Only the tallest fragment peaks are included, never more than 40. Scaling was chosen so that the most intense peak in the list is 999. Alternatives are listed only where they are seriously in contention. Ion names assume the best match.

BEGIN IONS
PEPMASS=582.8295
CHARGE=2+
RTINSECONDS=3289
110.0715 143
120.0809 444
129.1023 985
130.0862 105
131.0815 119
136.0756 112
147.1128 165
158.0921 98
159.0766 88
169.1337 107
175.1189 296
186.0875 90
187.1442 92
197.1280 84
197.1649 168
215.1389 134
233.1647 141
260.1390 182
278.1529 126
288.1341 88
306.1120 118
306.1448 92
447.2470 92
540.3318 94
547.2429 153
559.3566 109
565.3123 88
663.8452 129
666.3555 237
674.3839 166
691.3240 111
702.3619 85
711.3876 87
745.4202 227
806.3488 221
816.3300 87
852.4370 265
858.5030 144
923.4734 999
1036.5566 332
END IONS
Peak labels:
| m/z | ion |
|---|---|
| 175.1189 | y1 |
| 565.3123 | y4 |
| 666.3555 | y5 |
| 852.4370 | y6 |
| 923.4734 | y7 |
| 1036.5566 | y8 |
| 158.0921 | y1-17 |
| 711.3876 | b6-17 |
| 136.0756 | imm Y |
Peptide: KIAWTQVYR [99%]
Calculated monoisotopic mass: 1163.6451 Da; Explained intensity: 33%; Cleavages seen: 6 of 8; Measured neutral mass: 1163.644 Da

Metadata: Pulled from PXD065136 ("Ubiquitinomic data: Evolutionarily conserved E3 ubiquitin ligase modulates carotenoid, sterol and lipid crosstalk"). The sample analysed here came from Phaffia rhodozyma. The sample: strain: CBS 6938; genotype: wild type; material: cells; time: 12 h culture; extract: K-ε-GG ubiquitin remnant peptide enrichment. Cleaved with trypsin. Instrument: Q Exactive HF-X (fragmentation by HCD).